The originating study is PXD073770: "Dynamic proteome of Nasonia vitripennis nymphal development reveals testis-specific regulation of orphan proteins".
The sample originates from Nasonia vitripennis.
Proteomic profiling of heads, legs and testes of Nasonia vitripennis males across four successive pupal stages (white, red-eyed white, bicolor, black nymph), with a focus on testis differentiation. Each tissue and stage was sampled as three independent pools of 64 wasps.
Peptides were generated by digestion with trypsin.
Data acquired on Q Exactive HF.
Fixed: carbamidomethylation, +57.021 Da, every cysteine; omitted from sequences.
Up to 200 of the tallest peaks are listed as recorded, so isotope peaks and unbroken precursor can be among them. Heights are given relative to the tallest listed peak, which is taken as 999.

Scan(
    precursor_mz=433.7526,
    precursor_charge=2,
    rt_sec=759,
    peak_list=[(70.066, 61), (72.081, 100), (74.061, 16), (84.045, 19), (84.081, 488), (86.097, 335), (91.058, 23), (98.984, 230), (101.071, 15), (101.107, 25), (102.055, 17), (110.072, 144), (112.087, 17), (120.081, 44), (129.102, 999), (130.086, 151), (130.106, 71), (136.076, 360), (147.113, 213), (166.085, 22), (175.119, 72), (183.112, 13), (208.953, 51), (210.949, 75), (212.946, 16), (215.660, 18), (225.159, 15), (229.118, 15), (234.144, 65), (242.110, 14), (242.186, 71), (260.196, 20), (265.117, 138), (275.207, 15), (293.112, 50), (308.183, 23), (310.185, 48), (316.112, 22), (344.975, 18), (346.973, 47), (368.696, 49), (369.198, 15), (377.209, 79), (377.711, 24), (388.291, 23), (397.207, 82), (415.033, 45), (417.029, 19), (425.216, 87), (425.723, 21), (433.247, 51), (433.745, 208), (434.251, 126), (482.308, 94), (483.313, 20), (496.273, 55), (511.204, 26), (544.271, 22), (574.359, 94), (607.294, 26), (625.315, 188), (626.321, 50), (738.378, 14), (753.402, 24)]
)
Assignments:
129.102 → y1-H2O
84.081 → imm. K-NH3
136.076 → imm. Y
86.097 → imm. L/I
147.113 → y1
625.315 → y5
130.086 → y1-NH3
72.081 → imm. V
397.207 → y3
377.209 → y6 2+
242.186 → b2
130.106 → y1-H2O isotope
234.144 → y2
496.273 → y4
626.321 → y5 isotope
368.696 → y6-NH3 2+
101.107 → imm. K
753.402 → y6
377.711 → y6 2+ isotope
308.183 → b5-H2O 2+
84.045 → imm. E-H2O
102.055 → imm. E
369.198 → y6-NH3 2+ isotope
225.159 → b2-NH3
Interpretation: LKEVYSK - 99%
Mods: none
Formula: C40H67N9O12
Precursor error: -0.3 ppm
Explained intensity: 63%
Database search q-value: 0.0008